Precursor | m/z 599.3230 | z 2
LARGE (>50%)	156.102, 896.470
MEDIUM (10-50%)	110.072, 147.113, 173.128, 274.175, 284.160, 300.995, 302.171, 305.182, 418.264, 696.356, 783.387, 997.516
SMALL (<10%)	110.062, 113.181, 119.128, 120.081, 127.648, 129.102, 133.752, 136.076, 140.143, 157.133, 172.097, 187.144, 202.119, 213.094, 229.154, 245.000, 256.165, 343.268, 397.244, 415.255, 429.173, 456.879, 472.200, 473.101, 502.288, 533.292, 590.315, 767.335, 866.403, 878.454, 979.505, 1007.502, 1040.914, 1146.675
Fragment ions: {"896.470": "y8", "783.387": "y7", "173.128": "a1", "997.516": "y9", "302.171": "b2", "274.175": "a2", "418.264": "y4", "305.182": "y3", "696.356": "y6", "284.160": "b2-18", "147.113": "y1", "136.076": "imm. Y", "415.255": "b3", "533.292": "y5", "590.315": "parent-18(2+)", "129.102": "y1-18", "397.244": "b3-18", "979.505": "y9-18", "502.288": "b4", "878.454": "y8-18"}
Best match: K(lac)TLSYDLSAK
Probability: 0.90
Mods: lactylation on K1
Mass error: +2.2 ppm
Intensity explained: 57%

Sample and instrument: Source species: Frankliniella sp. BIOUG14947-G11. Experimental condition: material: whole insect; extract: anti-lactyllysine immunoaffinity enrichment. Proteins were proteolysed with trypsin. Mass spectrometer Q Exactive HF, fragmentation HCD.